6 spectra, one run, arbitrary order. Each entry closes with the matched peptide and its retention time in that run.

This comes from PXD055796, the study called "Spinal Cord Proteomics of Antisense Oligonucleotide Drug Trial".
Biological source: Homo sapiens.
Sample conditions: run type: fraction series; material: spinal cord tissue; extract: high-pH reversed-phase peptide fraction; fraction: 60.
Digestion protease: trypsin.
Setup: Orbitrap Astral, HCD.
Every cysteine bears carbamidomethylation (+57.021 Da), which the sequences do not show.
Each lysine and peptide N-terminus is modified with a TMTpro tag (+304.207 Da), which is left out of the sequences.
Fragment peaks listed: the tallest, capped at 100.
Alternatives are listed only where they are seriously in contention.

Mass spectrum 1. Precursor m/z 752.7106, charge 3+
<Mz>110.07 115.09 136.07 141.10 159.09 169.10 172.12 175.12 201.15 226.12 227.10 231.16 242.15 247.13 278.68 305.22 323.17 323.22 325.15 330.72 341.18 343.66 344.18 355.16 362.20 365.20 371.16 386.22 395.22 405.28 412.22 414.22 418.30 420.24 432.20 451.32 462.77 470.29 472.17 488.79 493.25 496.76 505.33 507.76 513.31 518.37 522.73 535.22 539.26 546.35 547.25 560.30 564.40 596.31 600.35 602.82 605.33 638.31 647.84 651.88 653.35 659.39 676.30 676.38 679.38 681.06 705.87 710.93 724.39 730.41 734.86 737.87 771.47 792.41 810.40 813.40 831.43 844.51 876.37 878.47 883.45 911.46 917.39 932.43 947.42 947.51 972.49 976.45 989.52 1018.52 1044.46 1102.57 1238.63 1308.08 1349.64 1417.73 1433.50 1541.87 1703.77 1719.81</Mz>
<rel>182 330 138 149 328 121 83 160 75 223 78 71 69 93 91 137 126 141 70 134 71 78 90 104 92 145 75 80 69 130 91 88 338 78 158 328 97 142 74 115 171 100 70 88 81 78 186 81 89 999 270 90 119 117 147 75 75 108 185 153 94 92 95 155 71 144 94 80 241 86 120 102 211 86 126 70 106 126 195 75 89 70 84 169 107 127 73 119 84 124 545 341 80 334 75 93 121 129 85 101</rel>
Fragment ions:
159.09,imm W
175.12,y1+
305.22,tag ion
418.30,b1+
518.37,a2+
522.73,y10++
546.35,b2+
547.25,y5+
676.30,y6+
771.47,b4+
876.37,y8+
947.42,y9+
1044.46,y10+
Best hit: LQPQAPSWPAAEEGEGER (0.99)
tR = 7.0 min

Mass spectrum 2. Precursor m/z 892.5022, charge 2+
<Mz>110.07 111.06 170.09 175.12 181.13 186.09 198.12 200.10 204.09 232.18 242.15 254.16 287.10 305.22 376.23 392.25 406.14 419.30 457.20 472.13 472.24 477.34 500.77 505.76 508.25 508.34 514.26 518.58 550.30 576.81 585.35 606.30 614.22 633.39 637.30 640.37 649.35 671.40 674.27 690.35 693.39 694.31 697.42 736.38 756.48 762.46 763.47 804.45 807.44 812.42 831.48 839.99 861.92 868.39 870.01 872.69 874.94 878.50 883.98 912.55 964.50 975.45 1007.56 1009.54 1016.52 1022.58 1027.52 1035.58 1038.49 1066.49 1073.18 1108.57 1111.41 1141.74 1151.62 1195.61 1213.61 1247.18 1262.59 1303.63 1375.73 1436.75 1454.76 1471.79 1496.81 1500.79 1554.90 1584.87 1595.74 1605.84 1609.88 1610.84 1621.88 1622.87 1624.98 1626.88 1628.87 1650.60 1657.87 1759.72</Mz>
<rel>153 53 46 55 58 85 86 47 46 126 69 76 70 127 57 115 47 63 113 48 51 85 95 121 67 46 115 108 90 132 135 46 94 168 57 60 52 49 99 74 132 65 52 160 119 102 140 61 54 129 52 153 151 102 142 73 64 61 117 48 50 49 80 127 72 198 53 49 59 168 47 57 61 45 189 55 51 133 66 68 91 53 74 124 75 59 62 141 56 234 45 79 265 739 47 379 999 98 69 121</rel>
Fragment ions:
110.07,imm H
175.12,y1+
305.22,tag ion
392.25,b1+
477.34,a2+
505.76,b6-H2O++
633.39,b3+
640.37,y6-NH3+
649.35,b9++
756.48,y7+
883.98,parent-NH3++
1022.58,y9+
1151.62,y10+
1375.73,y12-NH3+
1496.81,b11+
1609.88,b12+
Best hit: SLQEEHVAVAQLR (0.99)
tR = 3.8 min

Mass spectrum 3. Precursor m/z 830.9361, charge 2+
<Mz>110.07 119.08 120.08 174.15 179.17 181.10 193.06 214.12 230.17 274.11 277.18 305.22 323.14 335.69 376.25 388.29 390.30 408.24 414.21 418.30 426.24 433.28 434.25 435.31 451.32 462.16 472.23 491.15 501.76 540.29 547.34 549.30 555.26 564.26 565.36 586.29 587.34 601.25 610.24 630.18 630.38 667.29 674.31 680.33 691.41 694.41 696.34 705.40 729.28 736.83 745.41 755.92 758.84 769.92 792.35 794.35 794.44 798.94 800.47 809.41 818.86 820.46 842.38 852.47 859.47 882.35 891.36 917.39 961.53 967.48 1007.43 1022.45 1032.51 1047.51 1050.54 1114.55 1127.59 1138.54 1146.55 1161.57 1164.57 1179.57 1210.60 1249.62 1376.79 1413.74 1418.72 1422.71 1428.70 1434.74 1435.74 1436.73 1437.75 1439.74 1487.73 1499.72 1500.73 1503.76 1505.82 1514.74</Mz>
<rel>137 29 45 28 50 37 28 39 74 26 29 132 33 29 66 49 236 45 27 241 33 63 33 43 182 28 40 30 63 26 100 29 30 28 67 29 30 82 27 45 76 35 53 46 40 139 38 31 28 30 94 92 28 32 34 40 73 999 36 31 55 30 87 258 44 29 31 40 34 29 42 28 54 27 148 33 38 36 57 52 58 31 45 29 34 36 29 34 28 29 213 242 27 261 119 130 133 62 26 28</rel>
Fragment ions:
305.22,tag ion
390.30,a1+
418.30,b1+
451.32,y1+
547.34,b2+
565.36,y2+
630.38,b3-CH4SO+
694.41,y3+
745.41,b4-CH4SO+
809.41,b4+
852.47,y5+
967.48,b6+
1114.55,y7+
Best hit: IEM[Oxidation]DGTENK (0.99)
tR = 2.3 min

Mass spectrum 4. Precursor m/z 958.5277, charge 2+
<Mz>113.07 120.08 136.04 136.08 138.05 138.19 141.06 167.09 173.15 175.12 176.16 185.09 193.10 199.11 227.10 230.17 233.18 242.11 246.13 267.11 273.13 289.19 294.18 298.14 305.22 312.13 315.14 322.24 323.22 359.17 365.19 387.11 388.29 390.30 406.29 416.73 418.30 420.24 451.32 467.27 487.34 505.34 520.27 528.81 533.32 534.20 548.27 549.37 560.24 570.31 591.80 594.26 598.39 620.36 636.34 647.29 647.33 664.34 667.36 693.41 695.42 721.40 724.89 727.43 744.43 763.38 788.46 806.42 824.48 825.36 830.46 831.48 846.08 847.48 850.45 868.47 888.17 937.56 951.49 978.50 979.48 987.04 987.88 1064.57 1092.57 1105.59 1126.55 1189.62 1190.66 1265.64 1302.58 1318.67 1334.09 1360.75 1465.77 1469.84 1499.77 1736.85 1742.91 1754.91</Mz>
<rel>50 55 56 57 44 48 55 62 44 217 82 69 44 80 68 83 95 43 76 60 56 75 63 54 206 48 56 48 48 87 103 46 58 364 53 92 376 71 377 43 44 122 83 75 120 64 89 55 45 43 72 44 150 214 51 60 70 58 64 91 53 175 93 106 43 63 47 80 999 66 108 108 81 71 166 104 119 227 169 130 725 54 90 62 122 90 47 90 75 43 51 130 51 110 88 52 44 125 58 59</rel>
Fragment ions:
120.08,imm F
227.10,int(PE)
305.22,tag ion
390.30,a1+
418.30,b1+
451.32,y1+
505.34,b2+
598.39,y2+
620.36,b3+
693.41,a4+
721.40,b4+
727.43,y3+
824.48,y4+
850.45,b5+
937.56,y5+
951.49,a6+
979.48,b6+
1092.57,b7+
1189.62,b8+
1318.67,b9+
Best hit: ISDTEELPEFK (0.99)
tR = 9.3 min

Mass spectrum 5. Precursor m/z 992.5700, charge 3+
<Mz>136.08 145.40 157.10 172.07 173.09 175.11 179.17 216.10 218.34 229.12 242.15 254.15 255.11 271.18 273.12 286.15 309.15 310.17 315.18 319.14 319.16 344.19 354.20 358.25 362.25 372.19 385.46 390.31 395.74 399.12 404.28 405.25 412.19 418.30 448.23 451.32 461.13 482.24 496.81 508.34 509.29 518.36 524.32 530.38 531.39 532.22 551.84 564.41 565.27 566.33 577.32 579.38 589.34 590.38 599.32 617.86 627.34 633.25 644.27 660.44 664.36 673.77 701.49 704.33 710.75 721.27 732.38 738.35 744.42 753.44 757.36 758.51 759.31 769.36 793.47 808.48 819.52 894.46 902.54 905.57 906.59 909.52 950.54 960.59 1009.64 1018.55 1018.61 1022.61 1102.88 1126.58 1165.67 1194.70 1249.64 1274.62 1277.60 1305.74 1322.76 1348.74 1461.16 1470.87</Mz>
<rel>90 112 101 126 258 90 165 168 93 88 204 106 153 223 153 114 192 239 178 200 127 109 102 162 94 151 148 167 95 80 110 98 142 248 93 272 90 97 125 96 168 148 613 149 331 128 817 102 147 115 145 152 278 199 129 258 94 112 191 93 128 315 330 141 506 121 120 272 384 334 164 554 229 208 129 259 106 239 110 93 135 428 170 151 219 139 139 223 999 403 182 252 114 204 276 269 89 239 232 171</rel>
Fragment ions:
136.08,imm Y
242.15,int(GAL)
390.31,a1+
395.74,y4-H2O++
418.30,b1+
451.32,y1+
531.39,b2+
579.38,y2+
589.34,y8-NH3++
701.49,b4+
758.51,b5+
808.48,y4+
905.57,b6+
909.52,y5+
1022.61,y6+
1194.70,y8+
1305.74,b11+
1470.87,y10+
Best hit: IILGGFSQGGALSLYTALTTQQK (0.99)
tR = 15.5 min

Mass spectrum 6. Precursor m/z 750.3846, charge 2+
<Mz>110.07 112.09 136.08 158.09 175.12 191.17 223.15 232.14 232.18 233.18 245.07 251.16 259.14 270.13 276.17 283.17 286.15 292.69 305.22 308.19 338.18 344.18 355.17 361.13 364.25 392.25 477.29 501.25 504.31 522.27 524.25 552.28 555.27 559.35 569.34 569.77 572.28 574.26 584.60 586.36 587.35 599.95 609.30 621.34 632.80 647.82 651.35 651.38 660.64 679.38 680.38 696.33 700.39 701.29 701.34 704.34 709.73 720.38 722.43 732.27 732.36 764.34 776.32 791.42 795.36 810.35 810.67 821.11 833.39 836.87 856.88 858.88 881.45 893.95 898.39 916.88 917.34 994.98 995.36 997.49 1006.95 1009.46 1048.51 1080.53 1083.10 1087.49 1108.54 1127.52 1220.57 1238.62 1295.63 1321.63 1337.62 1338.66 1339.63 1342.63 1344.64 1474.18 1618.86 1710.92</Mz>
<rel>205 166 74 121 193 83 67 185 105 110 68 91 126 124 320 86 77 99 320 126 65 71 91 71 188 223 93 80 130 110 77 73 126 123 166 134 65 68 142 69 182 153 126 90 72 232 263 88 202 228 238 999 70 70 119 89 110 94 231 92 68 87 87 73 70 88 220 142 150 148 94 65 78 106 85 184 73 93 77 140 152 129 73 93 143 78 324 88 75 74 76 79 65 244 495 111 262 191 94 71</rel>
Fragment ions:
112.09,imm R-NH3
158.09,y1-NH3+
175.12,y1+
259.14,y2-NH3+
276.17,y2+
364.25,a1+
392.25,b1+
552.28,y4+
609.30,y5+
696.33,y6+
898.39,y8+
1108.54,y10+
Best hit: SPLSDSGFETR (0.99)
tR = 4.4 min